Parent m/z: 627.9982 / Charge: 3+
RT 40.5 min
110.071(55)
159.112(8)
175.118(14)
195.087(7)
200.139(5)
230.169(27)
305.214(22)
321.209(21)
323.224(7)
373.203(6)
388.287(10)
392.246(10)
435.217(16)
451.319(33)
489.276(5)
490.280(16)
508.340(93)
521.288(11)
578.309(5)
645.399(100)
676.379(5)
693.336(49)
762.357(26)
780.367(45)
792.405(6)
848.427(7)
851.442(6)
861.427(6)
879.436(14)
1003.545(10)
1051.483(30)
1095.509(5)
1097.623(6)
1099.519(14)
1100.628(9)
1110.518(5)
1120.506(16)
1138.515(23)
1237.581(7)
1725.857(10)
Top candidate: [TMTpro]-SEGDSVGDSVHGK[TMTpro] (almost certain)
Modified residues: a TMTpro tag on the N-terminus and a TMTpro tag on K13 | Chemical formula: C66[13C]14H130N18[15N]4O29 | Matched intensity: 74% | Backbone bonds with an ion: 11 of 12 | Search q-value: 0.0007 | Protein: Protein RER1 (Rer1, Q9CQU3) | Position in protein: 2-14 | Precursor neutral mass: 1880.973 Da | Order not shown by the fragments: G7-D8
Peaks accounted for: y1 (451.319); y2 (508.340); y3 (645.399); y7 (1003.545); b1 (392.246); b2 (521.288); b3 (578.309); b4 (693.336); b5 (780.367); b6 (879.436); b8 (1051.483); b9 (1138.515); b10 (1237.581); b5-H2O (762.357); b6-H2O (861.427); b9-H2O (1120.506); a6 (851.442); a9 (1110.518); int. HG (195.087); imm H (110.071); tag ion (305.214)

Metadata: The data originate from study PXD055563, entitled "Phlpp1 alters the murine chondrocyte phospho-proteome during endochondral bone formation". Biological source: Mus musculus. The sample: material: chondrocytes; extract: total protein (unenriched); fraction: 03. Enzyme used for proteolysis: trypsin. The mass spectrometer used for acquisition was Orbitrap Fusion Lumos.